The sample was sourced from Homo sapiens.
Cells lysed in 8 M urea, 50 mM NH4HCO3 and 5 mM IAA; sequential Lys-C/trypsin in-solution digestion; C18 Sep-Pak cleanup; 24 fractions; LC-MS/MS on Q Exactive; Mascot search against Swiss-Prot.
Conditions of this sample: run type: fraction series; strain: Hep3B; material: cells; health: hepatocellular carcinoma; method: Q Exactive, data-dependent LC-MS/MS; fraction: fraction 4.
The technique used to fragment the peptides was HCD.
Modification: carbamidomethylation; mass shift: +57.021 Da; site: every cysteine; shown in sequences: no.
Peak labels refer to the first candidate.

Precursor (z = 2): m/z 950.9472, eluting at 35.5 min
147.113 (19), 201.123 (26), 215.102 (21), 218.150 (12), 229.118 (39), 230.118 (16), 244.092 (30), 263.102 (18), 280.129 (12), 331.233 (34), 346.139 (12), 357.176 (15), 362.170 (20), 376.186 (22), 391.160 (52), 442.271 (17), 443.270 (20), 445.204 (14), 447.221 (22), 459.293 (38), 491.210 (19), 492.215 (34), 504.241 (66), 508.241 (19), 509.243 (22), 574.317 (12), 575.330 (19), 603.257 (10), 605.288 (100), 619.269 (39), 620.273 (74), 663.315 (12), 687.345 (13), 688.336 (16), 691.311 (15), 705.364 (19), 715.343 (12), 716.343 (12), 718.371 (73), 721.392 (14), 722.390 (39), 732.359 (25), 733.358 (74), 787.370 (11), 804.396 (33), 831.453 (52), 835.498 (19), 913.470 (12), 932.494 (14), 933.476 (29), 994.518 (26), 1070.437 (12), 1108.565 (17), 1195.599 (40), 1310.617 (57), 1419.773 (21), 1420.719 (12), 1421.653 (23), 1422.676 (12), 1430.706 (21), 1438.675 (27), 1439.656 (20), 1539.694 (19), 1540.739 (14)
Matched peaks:
147.113: y_1
215.102: b_2
362.170: b_3
445.204: b_4-H2O
447.221: y_4
504.241: y_5
605.288: y_6
718.371: y_7
831.453: y_8
994.518: y_9
1070.437: b_9
1108.565: y_10
1195.599: y_11
1310.617: y_12
1421.653: y_13-NH3
1438.675: y_13
Sequence: VDFTQDSNYLLTGGQDK, 99%
Formula: C82H125N21O31
Theoretical neutral mass: 1899.8850 Da
Matched intensity: 35%
Species: Homo sapiens
Order taken from the database: V1-D2, G14-D16